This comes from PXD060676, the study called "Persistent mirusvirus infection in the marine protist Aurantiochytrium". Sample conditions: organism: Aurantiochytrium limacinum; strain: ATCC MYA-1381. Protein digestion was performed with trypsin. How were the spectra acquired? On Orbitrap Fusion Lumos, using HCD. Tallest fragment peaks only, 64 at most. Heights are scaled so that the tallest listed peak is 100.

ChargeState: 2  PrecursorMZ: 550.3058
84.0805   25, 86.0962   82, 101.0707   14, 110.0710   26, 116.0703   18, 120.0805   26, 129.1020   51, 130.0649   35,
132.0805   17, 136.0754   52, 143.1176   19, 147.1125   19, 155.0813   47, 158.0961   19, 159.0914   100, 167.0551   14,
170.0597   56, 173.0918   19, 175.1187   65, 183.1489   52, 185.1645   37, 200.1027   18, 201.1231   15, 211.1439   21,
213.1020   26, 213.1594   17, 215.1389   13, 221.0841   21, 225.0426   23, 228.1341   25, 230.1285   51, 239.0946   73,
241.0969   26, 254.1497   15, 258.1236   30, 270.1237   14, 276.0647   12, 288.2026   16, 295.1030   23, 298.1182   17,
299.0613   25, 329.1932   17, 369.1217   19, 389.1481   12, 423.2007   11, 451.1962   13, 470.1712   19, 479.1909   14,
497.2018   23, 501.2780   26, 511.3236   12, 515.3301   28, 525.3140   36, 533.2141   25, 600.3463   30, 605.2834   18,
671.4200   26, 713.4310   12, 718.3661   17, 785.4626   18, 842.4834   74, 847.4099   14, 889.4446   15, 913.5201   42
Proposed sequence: WAGNGVNIIR
Estimated probability: 0.99
Elemental formula: C49H78N16O13
Calculated monoisotopic mass: 1098.5934 Da
Precursor mass error: +3.3 ppm
Share of listed intensity explained: 30%
Cleavages seen: 7 of 9
Neutral mass: 1098.597 Da
Specificity: one end was not made by the enzyme
Order not fixed by the main ion series: G5-V6, N7-I8
Peak labels: 175.1187 is y1, 288.2026 is y2, 515.3301 is y4, 671.4200 is y6, 785.4626 is y7, 842.4834 is y8, 913.5201 is y9, 258.1236 is b2, 230.1285 is a2, 86.0962 is imm(L/I), 159.0914 is imm(W)